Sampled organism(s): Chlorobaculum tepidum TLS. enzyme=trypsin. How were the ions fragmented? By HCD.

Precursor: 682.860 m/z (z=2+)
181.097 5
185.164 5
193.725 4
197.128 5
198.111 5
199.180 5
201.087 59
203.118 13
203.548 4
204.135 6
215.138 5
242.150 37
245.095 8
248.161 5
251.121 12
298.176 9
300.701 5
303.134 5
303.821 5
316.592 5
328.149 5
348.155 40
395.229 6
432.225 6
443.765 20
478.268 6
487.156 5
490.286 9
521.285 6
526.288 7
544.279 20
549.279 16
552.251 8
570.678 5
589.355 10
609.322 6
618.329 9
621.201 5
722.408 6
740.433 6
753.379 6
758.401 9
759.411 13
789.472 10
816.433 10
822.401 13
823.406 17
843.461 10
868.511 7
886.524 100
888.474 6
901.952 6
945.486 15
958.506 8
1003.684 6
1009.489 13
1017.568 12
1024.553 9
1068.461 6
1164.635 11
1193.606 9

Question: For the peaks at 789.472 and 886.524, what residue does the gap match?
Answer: The gap amounts to 97.052; the matching residue is proline (P) at residue mass 97.053.

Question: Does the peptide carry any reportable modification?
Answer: No, none.

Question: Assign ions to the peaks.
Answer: y4 = 490.29; y5 +V = 589.36; y7 +SL = 789.47; y8 +P = 886.52; y8^2 = 443.77; y9 +M = 1017.57; y10 +F = 1164.64; b2 +AE = 201.09; b3 +F = 348.16; y8-H2O = 868.51; internal-PSL = 298.18; internal-PSLVE = 526.29

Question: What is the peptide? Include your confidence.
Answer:
1. AEFMPSLVETLK, secure, 99%
Apparently also in the isolation window: SGHPGLPLGAAPM[Oxidation]AYTLFTK/3 at m/z 682.36, with y2 = 248.16; y3 = 395.23; b6 = 549.28; b8 = 759.41; b9 = 816.43; y7 = 843.46; b11 = 958.51